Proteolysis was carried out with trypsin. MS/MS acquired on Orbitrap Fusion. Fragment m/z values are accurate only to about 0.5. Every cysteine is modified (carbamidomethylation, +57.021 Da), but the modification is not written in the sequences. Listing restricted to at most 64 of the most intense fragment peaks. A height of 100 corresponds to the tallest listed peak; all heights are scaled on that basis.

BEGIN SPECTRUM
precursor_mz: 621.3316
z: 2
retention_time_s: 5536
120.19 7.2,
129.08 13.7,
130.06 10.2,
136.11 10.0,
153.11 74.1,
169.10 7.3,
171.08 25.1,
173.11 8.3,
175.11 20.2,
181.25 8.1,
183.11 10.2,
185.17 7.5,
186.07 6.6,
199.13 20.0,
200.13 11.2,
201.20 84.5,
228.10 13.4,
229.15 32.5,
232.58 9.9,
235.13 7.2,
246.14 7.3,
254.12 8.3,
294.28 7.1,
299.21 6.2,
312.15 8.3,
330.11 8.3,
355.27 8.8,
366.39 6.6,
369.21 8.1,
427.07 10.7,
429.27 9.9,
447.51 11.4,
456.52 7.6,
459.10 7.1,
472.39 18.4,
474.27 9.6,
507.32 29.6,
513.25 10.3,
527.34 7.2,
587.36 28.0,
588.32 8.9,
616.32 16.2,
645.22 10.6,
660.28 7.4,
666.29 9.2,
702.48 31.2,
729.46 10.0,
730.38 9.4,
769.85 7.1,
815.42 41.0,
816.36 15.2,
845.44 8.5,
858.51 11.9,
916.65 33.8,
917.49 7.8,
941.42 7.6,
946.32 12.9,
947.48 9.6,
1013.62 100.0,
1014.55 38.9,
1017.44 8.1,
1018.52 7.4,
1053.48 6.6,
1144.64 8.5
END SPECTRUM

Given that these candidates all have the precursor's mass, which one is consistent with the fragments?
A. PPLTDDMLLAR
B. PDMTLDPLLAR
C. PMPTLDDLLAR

C.

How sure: 99%
Explained peaks: 175.11 y1+, 201.20 a2+, 228.10 y2-H2O+, 229.15 b2+, 246.14 y2+, 294.28 y5++, 427.07 b4+, 459.10 y8++, 472.39 y4+, 507.32 y9++, 587.36 y5+, 588.32 y5+ isotope, 702.48 y6+, 815.42 y7+, 816.36 y7+ isotope, 916.65 y8+, 917.49 y8+ isotope, 1013.62 y9+, 1014.55 y9+ isotope, 1144.64 y10+